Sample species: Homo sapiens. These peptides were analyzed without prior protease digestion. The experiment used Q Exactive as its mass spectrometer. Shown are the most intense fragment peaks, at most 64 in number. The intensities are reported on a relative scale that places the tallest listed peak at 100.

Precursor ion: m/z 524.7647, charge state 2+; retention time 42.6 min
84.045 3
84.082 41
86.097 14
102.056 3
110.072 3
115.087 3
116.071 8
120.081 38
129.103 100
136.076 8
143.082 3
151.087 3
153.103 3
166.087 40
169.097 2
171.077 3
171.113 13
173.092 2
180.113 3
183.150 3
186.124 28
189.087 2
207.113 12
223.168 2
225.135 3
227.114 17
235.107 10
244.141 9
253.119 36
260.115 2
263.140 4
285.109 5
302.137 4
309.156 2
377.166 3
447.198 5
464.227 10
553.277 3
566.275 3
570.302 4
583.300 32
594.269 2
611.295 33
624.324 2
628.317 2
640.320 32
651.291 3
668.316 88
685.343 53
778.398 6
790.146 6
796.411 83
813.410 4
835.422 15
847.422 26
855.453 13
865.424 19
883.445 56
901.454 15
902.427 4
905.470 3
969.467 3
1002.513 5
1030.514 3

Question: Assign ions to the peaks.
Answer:
166.087,y1
253.119,y2
244.141,b2
464.227,b4
611.295,b5
668.316,b6
796.411,b7
883.445,b8
235.107,y2-H2O
227.114,b2-NH3
447.198,b4-NH3
594.269,b5-NH3
651.291,b6-NH3
778.398,b7-H2O
583.300,a5
640.320,a6
855.453,a8
186.124,int. GK
84.082,imm. K-NH3
120.081,imm. F
136.076,imm. Y

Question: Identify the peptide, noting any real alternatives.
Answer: SRYGFGKSF - 0.99

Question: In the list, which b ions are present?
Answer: b2, b4, b5, b6, b7 and b8.

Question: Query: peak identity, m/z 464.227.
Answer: Assignment for m/z 464.227: b4, i.e. the first 4 residues (SRYG), charge 1+.

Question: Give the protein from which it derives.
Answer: Ameloblastin (AMBN, Q9NP70), residues 63 to 71.

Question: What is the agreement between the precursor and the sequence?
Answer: The error is +1.0 ppm relative to the theoretical m/z of 524.7642.